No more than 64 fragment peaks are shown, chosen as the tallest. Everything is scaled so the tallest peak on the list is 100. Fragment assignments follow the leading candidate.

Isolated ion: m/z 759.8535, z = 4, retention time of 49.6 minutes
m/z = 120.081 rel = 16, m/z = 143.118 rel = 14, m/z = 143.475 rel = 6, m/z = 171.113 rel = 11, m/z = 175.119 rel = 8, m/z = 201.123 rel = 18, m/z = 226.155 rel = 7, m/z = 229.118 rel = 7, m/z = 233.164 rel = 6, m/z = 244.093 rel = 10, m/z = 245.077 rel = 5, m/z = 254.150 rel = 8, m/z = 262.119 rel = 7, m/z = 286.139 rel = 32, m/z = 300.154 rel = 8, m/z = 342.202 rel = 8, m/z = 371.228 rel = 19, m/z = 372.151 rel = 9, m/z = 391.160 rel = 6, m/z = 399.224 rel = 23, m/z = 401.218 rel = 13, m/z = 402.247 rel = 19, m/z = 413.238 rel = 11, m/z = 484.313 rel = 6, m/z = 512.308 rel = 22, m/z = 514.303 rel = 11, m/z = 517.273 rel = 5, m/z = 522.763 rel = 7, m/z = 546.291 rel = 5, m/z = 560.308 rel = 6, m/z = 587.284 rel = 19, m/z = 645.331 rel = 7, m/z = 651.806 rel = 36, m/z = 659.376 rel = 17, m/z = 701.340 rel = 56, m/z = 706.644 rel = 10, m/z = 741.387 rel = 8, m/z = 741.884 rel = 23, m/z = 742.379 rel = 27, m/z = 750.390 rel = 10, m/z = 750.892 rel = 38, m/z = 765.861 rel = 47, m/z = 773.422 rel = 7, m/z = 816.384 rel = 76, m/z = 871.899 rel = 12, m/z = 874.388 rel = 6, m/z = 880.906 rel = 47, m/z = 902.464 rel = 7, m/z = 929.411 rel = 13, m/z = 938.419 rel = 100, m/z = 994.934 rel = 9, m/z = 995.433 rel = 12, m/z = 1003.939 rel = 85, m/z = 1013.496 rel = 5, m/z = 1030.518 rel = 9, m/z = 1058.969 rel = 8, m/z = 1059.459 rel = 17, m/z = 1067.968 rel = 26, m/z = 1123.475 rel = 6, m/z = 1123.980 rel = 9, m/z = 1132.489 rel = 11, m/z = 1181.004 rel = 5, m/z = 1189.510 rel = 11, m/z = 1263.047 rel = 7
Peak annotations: y1 = 175.119, y3 = 402.247, y4 = 517.273, y5 = 645.331, y8²⁺ = 522.763, y9²⁺ = 587.284, y10²⁺ = 651.806, y11²⁺ = 701.340, y12²⁺ = 765.861, y13²⁺ = 816.384, y14²⁺ = 880.906, y15²⁺ = 938.419, y16²⁺ = 1003.939, y17²⁺ = 1067.968, y18²⁺ = 1132.489, y19²⁺ = 1189.510, y20²⁺ = 1263.047, b2 = 171.113, b3 = 286.139, b4 = 399.224, b5 = 512.308, b6 = 659.376, b7 = 773.422, b8 = 902.464, b9 = 1030.518, y14-H2O²⁺ = 871.899, y15-H2O²⁺ = 929.411, y16-H2O²⁺ = 994.934, y16-NH3²⁺ = 995.433, y17-H2O²⁺ = 1058.969, y17-NH3²⁺ = 1059.459, y18-H2O²⁺ = 1123.475, y18-NH3²⁺ = 1123.980, y19-NH3²⁺ = 1181.004, b9-NH3 = 1013.496, a2 = 143.118, a4 = 371.228, a5 = 484.313, DI-CO internal = 201.123, DI internal = 229.118, NE internal = 244.093, DE internal = 245.077, FN internal = 262.119, ADI internal = 300.154, DIL internal = 342.202, NEQ internal = 372.151, FNE internal = 391.160, ADIL internal = 413.238, F immonium = 120.081
Top candidate: VADILFNEQMDETEVEERNEQDVQR
Estimated confidence: firm
Other possibilities: -
Molecular formula: C125H198N36O50S; Precursor error: +2.3 ppm; Intensity explained: 84%; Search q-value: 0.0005; Source protein: Condensin complex subunit dpy-26 (dpy-26, G5EGE9); Residues: 685-709; Neutral mass: 3035.385 Da

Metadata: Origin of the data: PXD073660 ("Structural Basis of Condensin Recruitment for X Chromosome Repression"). Source organism: Caenorhabditis elegans. Sample conditions: treatment: BS3 cross-linking; dose: 0.5 mM BS3; extract: in-gel trypsin digest of cross-linked bands. Peptides were produced with trypsin as the protease. Note that the instrument was Orbitrap Ascend.